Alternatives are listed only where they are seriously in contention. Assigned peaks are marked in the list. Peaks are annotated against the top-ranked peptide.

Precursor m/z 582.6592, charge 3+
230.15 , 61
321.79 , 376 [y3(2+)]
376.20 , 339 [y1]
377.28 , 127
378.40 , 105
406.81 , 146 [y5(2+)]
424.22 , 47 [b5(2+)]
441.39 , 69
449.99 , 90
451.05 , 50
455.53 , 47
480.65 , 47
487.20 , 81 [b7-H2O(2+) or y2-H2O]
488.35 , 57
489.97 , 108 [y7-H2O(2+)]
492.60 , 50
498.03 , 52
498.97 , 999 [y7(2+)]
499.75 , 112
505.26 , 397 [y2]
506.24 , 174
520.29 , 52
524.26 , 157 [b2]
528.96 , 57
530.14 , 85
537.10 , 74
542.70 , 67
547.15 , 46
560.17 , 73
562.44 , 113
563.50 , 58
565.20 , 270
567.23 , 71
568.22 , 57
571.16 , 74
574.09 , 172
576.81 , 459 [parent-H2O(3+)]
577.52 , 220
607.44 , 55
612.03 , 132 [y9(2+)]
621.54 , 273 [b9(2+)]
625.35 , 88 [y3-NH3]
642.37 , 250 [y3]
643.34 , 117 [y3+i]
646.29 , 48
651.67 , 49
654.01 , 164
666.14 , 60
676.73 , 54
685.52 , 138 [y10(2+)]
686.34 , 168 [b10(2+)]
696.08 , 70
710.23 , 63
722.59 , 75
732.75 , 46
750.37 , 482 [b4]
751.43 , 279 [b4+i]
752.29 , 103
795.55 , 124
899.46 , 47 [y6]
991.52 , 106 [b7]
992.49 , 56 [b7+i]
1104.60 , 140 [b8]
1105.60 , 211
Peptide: [TMT6plex]-FFPEPSGLHEK[TMT6plex] [0.99]
Modifications: a TMT 6/10/11-plex tag on the N-terminus and a TMT 6/10/11-plex tag on K11; Error: +0.2 ppm; Explained intensity: 60%; Bonds covered: 9 of 10; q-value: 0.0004; Species: Homo sapiens; Measured neutral mass: 1744.956 Da; Order taken from the database: P3-E4

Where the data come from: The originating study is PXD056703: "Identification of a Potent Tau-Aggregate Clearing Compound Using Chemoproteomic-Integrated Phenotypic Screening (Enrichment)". The biological material was derived from Homo sapiens. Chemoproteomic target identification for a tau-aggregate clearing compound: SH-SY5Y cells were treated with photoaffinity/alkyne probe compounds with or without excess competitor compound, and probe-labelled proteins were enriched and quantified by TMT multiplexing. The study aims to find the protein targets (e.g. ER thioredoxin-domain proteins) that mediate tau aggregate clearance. The sample: strain: SH-SY5Y; material: cell lysate; extract: streptavidin enrichment of probe-labelled proteins. Protease for the digest: trypsin. Peptides were fragmented with CID and the spectra were recorded on Orbitrap Fusion Lumos. Low-resolution MS/MS; allow 0.5 m/z on fragment masses.